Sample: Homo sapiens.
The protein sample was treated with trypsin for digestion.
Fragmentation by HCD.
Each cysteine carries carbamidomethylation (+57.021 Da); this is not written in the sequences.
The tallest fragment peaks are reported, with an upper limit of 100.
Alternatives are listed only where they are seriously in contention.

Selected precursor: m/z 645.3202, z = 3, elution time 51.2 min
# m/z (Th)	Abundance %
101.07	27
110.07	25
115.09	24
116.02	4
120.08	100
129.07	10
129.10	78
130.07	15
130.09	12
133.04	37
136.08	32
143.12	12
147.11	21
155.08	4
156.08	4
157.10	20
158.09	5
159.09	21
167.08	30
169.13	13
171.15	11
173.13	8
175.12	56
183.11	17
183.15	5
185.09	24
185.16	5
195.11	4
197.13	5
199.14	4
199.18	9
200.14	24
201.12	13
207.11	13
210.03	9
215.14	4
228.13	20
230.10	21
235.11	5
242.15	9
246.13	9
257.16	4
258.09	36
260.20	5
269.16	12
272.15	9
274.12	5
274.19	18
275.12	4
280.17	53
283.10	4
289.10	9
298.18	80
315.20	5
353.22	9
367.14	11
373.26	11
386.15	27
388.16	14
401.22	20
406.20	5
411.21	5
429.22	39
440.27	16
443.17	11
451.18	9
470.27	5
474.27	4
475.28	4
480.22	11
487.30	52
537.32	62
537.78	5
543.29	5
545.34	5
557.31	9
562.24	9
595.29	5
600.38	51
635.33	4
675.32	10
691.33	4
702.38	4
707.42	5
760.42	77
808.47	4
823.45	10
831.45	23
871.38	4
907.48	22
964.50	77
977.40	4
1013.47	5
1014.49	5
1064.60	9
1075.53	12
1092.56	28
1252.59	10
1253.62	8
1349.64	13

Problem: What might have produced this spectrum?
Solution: GVPSLMPCQGFCLNVVR (confident, 99%)

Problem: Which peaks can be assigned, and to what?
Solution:
175.12 → y1
274.19 → y2
373.26 → y3
487.30 → y4
600.38 → y5
760.42 → y6
907.48 → y7
964.50 → y8
1092.56 → y9
1252.59 → y10
1349.64 → y11
675.32 → y11++
157.10 → b2
158.09 → y1-NH3
257.16 → y2-NH3
470.27 → y4-NH3
1075.53 → y9-NH3
129.10 → a2
280.17 → internal PSL-H2O
298.18 → internal PSL
386.15 → internal PCQ
388.16 → internal CLN
429.22 → internal PSLM
443.17 → internal PCQG
101.07 → immonium Q
120.08 → immonium F
133.04 → immonium C(cam)

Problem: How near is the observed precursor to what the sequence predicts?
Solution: With a calculated m/z of 645.3197, the error comes to +0.8 ppm.

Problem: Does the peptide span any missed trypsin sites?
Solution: None present.